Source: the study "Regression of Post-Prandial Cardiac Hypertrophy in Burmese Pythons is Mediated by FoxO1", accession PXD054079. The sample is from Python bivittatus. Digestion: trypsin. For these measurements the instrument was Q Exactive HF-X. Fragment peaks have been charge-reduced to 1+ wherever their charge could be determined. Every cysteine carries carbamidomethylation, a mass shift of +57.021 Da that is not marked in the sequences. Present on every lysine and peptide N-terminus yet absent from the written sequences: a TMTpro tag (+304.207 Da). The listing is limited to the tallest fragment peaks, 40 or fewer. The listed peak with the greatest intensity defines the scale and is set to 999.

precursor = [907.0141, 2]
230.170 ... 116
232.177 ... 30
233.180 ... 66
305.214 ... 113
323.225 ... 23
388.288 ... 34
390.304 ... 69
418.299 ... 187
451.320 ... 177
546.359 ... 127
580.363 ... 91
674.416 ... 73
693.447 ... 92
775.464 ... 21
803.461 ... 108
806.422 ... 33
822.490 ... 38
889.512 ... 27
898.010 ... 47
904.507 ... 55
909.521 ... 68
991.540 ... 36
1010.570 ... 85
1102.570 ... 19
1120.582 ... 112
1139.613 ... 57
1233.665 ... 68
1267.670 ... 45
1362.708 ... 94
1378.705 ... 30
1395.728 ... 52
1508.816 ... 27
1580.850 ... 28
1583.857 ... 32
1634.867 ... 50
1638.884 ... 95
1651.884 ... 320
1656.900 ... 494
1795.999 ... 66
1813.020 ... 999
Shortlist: {"LQQETSELEK": "99%"}
Modifications: only the fixed ones; Theoretical neutral mass: 1812.0126 Da; Cleavages seen: 9 of 9; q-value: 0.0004; From protein: Epidermal growth factor receptor substrate 15 isoform X1 (EPS15, A0A9F2WF17); Taxon: Python bivittatus
Assigned peaks: tag ion = 305.21, a1 = 390.30, b1 = 418.30, y1 = 451.32, b2 = 546.36, y2 = 580.36, b3 = 674.42, y3 = 693.45, a4 = 775.46, b4 = 803.46, y4 = 822.49, parent-H2O(2+) = 898.01, b5 = 904.51, y5 = 909.52, b6 = 991.54, y6 = 1010.57, b7-H2O = 1102.57, b7 = 1120.58, y7 = 1139.61, b8 = 1233.67, y8 = 1267.67, b9 = 1362.71, y9-NH3 = 1378.71, y9 = 1395.73, parent = 1813.02